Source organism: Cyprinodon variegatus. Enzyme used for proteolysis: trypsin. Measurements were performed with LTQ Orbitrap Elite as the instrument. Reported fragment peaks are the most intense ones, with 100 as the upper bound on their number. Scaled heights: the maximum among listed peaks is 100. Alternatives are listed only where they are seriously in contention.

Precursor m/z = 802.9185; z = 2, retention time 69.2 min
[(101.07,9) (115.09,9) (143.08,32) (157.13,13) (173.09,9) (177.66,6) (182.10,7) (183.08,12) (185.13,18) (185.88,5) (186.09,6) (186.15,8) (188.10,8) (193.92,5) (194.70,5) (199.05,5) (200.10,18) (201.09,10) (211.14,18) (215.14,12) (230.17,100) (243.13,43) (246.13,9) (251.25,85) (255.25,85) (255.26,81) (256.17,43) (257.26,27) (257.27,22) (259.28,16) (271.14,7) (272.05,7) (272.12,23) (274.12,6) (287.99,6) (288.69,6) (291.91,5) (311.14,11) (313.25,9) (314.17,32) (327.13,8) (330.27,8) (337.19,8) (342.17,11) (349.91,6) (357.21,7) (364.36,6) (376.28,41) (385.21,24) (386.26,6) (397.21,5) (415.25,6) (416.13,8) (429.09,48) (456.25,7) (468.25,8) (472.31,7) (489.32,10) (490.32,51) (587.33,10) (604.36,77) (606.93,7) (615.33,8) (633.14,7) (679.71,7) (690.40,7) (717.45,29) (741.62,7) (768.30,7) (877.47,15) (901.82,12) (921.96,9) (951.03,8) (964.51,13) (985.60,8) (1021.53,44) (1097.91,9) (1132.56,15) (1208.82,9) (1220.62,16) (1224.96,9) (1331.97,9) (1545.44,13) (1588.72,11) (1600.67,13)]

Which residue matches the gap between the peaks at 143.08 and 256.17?
The interval measures 113.09 and matches leucine or isoleucine (L/I), residue mass 113.08.

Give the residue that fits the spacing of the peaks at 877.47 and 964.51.
gap=87.04; residue=serine (S); residue mass=87.03

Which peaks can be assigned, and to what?
mz,ion
376.28,y1 +K(tmt)
490.32,y2 +N
604.36,y3 +N
717.45,y4 +L
877.47,y5 +C(cam)
964.51,y6 +S
1021.53,y7 +G
1220.62,y9 +AQ
143.08,b2 +AA
256.17,b3 +L
385.21,b4 +E
456.25,b5 +A
472.31,y2-H2O
587.33,y3-NH3
1132.56,y8-NH3
115.09,a2
357.21,a4
314.17,ALE internal
101.07,immonium Q
230.17,tag ion

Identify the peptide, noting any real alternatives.
AALEAQGSC(cam)LNNK(tmt)
Estimated probability: 99%

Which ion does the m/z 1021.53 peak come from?
You are looking at y7 at m/z 1021.53, which corresponds to the last 7 residues (GSCLNNK), charge 1+.